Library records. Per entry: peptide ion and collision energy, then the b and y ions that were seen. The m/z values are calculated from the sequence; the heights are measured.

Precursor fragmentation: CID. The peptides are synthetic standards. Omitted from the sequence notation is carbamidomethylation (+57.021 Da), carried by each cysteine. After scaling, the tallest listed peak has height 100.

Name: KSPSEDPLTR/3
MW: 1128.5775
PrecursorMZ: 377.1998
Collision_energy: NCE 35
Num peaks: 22
175.119 6 y1
216.134 4 b2
243.655 100 y4++
265.134 3 b5++
276.167 13 y2
301.169 25 y5++
313.187 10 b3
322.648 33 b6++
365.690 22 y6++
371.174 34 b7++
389.251 12 y3
400.219 6 b4
409.206 3 y7++
427.716 7 b8++
457.733 3 y8++
478.240 5 b9++
486.303 39 y4
501.249 7 y9++
529.262 11 b5
601.330 6 y5
644.289 33 b6
741.341 2 b7

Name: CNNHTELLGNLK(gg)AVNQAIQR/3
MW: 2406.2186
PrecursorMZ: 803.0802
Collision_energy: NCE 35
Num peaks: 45
275.081 1 b2
303.178 12 y2
314.119 6 b5++
389.124 2 b3
414.738 1 y7++
416.262 14 y3
435.182 2 b7++
487.299 21 y4
491.724 4 b8++
520.235 3 b9++
526.183 8 b4
571.325 24 y9++
577.256 10 b10++
615.357 20 y5
627.230 3 b5
627.867 10 y10++
633.798 17 b11++
684.889 4 y11++
713.400 23 y12++
729.400 76 y6
754.867 16 b12++
756.273 13 b6
769.942 8 y13++
790.386 7 b13++
826.484 8 y14++
828.469 52 y7
839.920 12 b14++
869.357 18 b7
891.005 2 y15++
896.942 4 b15++
899.506 100 y8
941.529 8 y16++
960.971 7 b16++
982.441 33 b8
996.489 10 b17++
1010.058 5 y17++
1039.463 13 b9
1053.031 10 b18++
1067.080 5 y18++
1117.061 13 b19++
1141.644 22 y9
1153.505 13 b10
1254.728 2 y10
1266.590 25 b11
1425.792 1 y12

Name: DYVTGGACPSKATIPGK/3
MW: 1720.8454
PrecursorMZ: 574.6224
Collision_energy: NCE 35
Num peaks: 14
279.098 20 b2
301.187 1 y3
378.166 15 b3
449.771 3 y9++
479.214 9 b4
529.787 5 y10++
536.235 2 b5
565.305 5 y11++
568.756 4 b11++
593.816 7 y12++
622.327 23 y13++
664.294 2 b7
672.851 100 y14++
722.385 60 y15++